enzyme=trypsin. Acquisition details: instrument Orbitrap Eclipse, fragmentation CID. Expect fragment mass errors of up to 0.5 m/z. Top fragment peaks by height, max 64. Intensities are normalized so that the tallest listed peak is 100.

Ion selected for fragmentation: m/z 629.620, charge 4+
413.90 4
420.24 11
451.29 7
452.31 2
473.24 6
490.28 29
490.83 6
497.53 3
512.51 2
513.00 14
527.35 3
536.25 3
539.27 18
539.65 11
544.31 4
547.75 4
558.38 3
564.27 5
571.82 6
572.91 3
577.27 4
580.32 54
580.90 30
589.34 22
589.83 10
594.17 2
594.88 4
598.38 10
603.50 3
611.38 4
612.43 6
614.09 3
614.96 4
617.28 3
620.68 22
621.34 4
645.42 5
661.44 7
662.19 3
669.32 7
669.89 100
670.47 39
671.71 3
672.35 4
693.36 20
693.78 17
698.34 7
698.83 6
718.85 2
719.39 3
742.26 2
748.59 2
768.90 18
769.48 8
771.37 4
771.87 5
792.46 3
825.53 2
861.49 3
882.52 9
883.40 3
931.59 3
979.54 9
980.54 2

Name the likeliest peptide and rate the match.
(+304.21)-DIRPVADAPVPTPGPLEVLVR, confident, 99%

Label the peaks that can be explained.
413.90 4 none
420.24 11 b1
451.29 7 none
452.31 2 none
473.24 6 none
490.28 29 y9²⁺
490.83 6 none
497.53 3 none
512.51 2 none
513.00 14 none
527.35 3 none
536.25 3 none
539.27 18 none
539.65 11 none
544.31 4 none
547.75 4 none
558.38 3 none
564.27 5 none
571.82 6 none
572.91 3 none
577.27 4 none
580.32 54 y11-H2O²⁺
580.90 30 none
589.34 22 y11²⁺
589.83 10 none
594.17 2 none
594.88 4 none
598.38 10 y5-NH3
603.50 3 none
611.38 4 none
612.43 6 none
614.09 3 none
614.96 4 none
617.28 3 none
620.68 22 b9²⁺
621.34 4 none
645.42 5 none
661.44 7 none
662.19 3 none
669.32 7 none
669.89 100 b10²⁺
670.47 39 none
671.71 3 none
672.35 4 none
693.36 20 none
693.78 17 none
698.34 7 none
698.83 6 none
718.85 2 none
719.39 3 none
742.26 2 none
748.59 2 none
768.90 18 b12²⁺
769.48 8 none
771.37 4 none
771.87 5 none
792.46 3 none
825.53 2 y7
861.49 3 none
882.52 9 y8
883.40 3 y8 13C
931.59 3 none
979.54 9 y9
980.54 2 y9 13C